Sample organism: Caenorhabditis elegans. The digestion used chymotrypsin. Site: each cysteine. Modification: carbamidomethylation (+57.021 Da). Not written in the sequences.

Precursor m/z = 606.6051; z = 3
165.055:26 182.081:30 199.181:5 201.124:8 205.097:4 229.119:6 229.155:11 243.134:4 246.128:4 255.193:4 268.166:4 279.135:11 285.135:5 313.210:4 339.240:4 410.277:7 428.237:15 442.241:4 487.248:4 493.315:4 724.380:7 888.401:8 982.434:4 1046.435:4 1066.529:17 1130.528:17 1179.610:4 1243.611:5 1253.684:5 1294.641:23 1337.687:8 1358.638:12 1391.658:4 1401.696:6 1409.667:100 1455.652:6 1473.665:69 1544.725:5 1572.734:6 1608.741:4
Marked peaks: {"b12-CH4SO": 1409.67, "b12": 1473.67, "y1": 182.08, "b11-CH4SO": 1294.64, "b9-CH4SO": 1066.53, "b9": 1130.53, "b3": 428.24, "b11": 1358.64, "b7": 888.40, "b12-H2O": 1455.65, "b13-CH4SO": 1572.73, "b10": 1243.61, "b10-CH4SO": 1179.61, "b2": 313.21}
Leading candidate: RRDPESM[Oxidation]IELDDYY
ID confidence: 0.99
Competing matches: nothing close
PTMs: oxidation on M7
Formula: C77H116N20O29S
Matched intensity: 66%
Backbone bonds with an ion: 8 of 13
Source protein: C2H2-type domain-containing protein (znf-622, Q18037)
Residues: 244-257
Precursor neutral mass: 1816.793 Da